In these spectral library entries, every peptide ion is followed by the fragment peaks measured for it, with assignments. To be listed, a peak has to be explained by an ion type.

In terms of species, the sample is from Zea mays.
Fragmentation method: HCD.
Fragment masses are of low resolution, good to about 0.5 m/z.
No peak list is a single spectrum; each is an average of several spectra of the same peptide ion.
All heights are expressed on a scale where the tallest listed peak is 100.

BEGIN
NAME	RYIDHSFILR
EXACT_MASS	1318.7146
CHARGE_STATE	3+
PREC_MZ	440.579
idx  Product m/z  Int. %  Ion
1  136.1  7  imm Y
2  157.1  10  y1-H2O
3  175.1  24  y1
4  271.2  10  y2-NH3
5  288.2  10  y2
6  320.2  15  b2
7  334.3  11  b5-H2O++ or y8+++
8  343.3  16  b5++
9  386.8  10  y6++ or b6++
10  401.3  16  y3
11  433.4  7  b3
12  434.7  18  p-H2O+++
13  531.3  10  b4-NH3 or y4-NH3
14  548.4  100  y4
15  549.4  18  y4 isotope
16  617.4  9  y5-H2O
17  635.5  36  y5
18  636.5  7  y5 isotope
19  668.4  26  b5-NH3
END
Match probability: 99%

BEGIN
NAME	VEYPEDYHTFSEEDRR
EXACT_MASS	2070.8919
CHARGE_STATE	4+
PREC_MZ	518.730
idx  Product m/z  Int. %  Ion
1  136.1  40  imm Y
2  166.2  17  y2++
3  175.1  18  y1
4  201.1  39  a2
5  229.1  24  b2
6  331.3  16  y2
7  447.3  7  y10+++
8  485.6  6  y11+++
9  561.2  100  y13+++
10  579.9  8  y9-H2O++
11  589.0  19  y9++
12  615.4  7  y14+++
13  661.5  8  y10-H2O++
14  670.5  48  y10++
15  728.1  53  y11++
16  792.6  60  y12++
17  841.1  48  y13++
END
Match probability: 99%

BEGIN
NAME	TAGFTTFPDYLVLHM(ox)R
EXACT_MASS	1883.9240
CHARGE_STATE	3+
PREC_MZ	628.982
idx  Product m/z  Int. %  Ion
1  145.1  100  a2
2  173.1  61  b2
3  175.1  15  y1
4  230.1  36  b3
5  349.2  16  a4 or y8-H2O+++
6  459.3  25  y3
7  474.4  14  y7++
8  572.4  40  y4
9  580.6  89  y9++
10  654.0  34  y10++
11  671.4  31  y5
12  672.5  13  y5 isotope
13  755.1  15  y12++
14  784.5  17  y6
15  883.7  22  y15-H2O++
16  947.6  18  y7
17  1159.7  80  y9
18  1160.7  49  y9 isotope
END
Match probability: 99%